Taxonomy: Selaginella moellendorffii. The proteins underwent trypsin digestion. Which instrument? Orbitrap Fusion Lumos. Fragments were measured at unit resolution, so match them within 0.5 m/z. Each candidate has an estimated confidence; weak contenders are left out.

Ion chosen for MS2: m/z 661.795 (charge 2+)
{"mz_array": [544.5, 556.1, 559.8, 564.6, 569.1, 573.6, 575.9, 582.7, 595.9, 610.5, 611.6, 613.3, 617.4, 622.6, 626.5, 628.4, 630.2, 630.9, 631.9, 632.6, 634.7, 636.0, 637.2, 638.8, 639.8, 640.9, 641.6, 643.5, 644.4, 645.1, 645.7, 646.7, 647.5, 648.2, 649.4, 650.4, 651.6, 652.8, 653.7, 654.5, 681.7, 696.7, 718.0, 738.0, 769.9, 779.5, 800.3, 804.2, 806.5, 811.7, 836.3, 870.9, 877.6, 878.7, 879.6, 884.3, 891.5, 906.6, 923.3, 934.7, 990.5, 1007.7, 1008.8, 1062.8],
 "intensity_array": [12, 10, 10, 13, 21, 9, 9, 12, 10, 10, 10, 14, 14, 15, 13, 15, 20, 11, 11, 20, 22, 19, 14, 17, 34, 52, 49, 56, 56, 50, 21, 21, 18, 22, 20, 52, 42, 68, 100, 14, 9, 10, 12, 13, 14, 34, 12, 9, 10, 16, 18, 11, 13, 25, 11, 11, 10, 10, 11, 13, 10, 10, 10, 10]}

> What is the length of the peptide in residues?
It contains 12 residues.

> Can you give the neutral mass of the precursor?
Taking the proton mass 1.00728 off the m/z and then multiplying by 2 gives 1321.575 Da.

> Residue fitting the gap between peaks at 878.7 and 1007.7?
Gap 129.0: glutamate (E), residue mass 129.0.

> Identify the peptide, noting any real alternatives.
GEEEVM(ox)GEIADK, probability 0.98

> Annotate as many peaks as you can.
632.6 y6+; 779.5 y7+; 878.7 y8+; 1007.7 y9+; 544.5 b5+; 990.5 b9+; 652.8 precursor-H2O++; 879.6 y8+ isotope